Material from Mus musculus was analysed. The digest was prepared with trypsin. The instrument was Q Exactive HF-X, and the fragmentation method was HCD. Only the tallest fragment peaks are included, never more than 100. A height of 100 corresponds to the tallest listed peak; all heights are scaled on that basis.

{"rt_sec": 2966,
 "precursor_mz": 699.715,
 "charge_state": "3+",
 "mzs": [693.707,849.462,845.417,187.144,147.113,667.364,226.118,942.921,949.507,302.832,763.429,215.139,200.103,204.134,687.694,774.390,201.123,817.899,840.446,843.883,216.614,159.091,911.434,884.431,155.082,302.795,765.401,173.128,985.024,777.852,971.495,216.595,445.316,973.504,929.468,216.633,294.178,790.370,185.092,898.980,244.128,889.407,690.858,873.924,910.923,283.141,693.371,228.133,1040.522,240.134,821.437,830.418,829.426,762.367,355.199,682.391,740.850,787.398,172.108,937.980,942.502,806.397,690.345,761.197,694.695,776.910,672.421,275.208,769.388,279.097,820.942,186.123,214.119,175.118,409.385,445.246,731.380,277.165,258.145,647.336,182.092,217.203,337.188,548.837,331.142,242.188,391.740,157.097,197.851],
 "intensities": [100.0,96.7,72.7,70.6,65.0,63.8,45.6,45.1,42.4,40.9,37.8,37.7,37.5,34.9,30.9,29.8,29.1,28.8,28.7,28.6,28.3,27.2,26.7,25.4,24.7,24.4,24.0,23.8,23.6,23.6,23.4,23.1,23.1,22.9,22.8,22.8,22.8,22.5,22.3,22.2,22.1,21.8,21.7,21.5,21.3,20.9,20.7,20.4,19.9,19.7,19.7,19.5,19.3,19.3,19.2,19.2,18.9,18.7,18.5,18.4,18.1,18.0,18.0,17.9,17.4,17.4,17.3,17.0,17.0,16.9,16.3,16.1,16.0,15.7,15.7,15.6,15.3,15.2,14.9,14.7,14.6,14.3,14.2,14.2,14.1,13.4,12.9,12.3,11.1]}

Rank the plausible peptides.
QATVGDVNTDRPGLLDLKGK
Reliability: 0.99

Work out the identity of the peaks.
147.113 = y1, 172.108 = a2, 182.092 = b2-H2O, 186.123 = y2-H2O, 200.103 = b2, 204.134 = y2, 283.141 = b3-H2O, 445.316 = y4, 548.837 = y10(2+), 693.707 = precursor-H2O(3+), 763.429 = y14(2+), 769.388 = b15(2+), 817.899 = b16-H2O(2+), 820.942 = y15(2+), 821.437 = y15(2+) iso1, 840.446 = y16-H2O(2+), 849.462 = y16(2+), 898.980 = y17(2+), 949.507 = y18(2+), 985.024 = y19(2+)

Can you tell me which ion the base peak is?
m/z 693.707 is precursor-H2O(3+): the whole peptide after loss of water.

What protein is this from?
Acyl-CoA-binding protein (Dbi, P31786), residues 34 to 53.

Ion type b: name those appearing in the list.
b2 and b15.